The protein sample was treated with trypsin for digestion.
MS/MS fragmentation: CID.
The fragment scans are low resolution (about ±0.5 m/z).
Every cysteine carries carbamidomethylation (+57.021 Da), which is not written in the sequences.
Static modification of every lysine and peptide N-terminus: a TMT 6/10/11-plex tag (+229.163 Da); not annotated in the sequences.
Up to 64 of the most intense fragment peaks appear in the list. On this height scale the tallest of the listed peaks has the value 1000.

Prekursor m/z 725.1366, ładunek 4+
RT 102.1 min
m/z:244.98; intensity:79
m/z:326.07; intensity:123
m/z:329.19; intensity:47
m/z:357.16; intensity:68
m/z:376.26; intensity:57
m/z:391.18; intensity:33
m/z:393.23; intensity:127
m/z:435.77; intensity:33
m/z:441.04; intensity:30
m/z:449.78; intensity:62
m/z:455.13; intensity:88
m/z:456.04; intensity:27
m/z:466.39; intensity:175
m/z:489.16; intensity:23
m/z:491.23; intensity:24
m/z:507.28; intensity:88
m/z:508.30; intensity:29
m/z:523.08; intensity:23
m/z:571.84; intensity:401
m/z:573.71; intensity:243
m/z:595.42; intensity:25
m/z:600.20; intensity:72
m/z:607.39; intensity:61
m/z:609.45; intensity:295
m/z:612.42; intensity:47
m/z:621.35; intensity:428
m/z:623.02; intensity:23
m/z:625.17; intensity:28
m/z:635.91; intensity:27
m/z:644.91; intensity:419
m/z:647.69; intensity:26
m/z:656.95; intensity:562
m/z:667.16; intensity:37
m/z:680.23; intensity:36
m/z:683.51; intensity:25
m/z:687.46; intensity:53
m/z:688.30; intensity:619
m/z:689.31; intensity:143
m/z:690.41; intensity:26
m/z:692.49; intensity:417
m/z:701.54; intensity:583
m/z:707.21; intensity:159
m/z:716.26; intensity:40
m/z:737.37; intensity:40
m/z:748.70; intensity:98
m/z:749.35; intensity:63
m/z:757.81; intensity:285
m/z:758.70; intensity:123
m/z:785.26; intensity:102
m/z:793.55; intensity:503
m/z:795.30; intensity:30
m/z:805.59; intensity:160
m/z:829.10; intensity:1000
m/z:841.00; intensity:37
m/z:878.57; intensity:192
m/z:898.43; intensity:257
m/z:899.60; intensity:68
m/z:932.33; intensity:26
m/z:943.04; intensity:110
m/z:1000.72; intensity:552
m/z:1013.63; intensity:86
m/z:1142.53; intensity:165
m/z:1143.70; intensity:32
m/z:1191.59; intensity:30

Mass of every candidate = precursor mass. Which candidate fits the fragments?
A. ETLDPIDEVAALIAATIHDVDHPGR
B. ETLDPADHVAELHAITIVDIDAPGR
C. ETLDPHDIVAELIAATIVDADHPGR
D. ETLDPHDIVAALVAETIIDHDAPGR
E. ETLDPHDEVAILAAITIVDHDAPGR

A
How many b and y ions match? 23 for A, 9 for B, 8 for C, 11 for D and 7 for E.

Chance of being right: 0.99
Fragment matches:
  329.19 y3 +PGR
  466.39 y4 +H
  680.23 y6 +VD
  795.30 y7 +D
  932.33 y8 +H
  573.71 y10(2+) +TI
  609.45 y11(2+) +A
  644.91 y12(2+) +A
  701.54 y13(2+) +I
  757.81 y14(2+) +L
  793.55 y15(2+) +A
  829.10 y16(2+) +A
  878.57 y17(2+) +V
  943.04 y18(2+) +E
  1000.72 y19(2+) +D
  688.30 b4
  785.26 b5 +P
  393.23 b5(2+)
  898.43 b6 +I
  1013.63 b7 +D
  507.28 b7(2+)
  1142.53 b8 +E
  571.84 b8(2+)
  621.35 b9(2+) +V
  656.95 b10(2+) +A
  805.59 b13(2+) +ALI
  841.00 b14(2+) +A
  692.49 b11(2+) or y13-H2O(2+)
  748.70 b12(2+) or y14-H2O(2+)
  689.31 b4 13C
  899.60 b6 13C
  1143.70 b8 13C